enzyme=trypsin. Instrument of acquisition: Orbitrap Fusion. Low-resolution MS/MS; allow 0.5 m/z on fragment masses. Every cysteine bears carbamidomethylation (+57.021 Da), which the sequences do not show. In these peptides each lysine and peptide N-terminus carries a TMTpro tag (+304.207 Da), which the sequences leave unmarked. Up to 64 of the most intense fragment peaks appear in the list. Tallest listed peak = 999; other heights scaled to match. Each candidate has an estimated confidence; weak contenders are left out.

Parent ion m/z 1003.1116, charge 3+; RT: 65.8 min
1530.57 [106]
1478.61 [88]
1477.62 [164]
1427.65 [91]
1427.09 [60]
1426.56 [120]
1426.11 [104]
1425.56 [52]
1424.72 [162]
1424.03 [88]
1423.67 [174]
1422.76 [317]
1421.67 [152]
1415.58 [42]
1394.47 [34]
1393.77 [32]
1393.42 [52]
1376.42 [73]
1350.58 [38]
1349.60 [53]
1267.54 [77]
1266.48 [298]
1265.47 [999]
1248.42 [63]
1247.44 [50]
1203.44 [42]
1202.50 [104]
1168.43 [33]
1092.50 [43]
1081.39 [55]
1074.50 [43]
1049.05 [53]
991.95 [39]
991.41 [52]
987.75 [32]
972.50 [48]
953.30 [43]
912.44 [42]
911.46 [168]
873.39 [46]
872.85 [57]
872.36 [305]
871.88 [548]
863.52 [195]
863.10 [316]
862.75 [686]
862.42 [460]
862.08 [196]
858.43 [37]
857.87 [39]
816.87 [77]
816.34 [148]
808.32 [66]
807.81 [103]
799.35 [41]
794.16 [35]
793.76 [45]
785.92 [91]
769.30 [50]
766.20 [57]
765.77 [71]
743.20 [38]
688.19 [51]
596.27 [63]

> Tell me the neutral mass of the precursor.
Computed: 3006.313 Da. Method: (m/z − 1.00728) × 3.

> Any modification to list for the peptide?
Nope.

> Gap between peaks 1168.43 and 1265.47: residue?
The gap amounts to 97.04; the matching residue is proline (P) at residue mass 97.05.

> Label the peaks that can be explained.
953.30 (y8); 1081.39 (y9 +Q); 1168.43 (y10 +S); 1265.47 (y11 +P); 1530.57 (y13 +HQ); 765.77 (y13²⁺); 1049.05 (y17²⁺); 596.27 (b2 +QY); 911.46 (b4 +WE); 1074.50 (b5 +Y); 1202.50 (b6 +Q); 1349.60 (b7 +F); 1477.62 (b8 +Q); 807.81 (b9²⁺ +H); 871.88 (b10²⁺ +Q); 1092.50 (b14²⁺); 1247.44 (y11-H2O); 1248.42 (y11-NH3); 863.10 (b10-H2O²⁺); 912.44 (b4 M+1); 1203.44 (b6 M+1); 1266.48 (y11 M+1); 1350.58 (b7 M+1); 1478.61 (b8 M+1)

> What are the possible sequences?
QYWEYQFQHQPSQEECEGSSR, probability 99%

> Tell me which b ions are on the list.
b2, b4, b5, b6, b7, b8, b9, b10 and b14.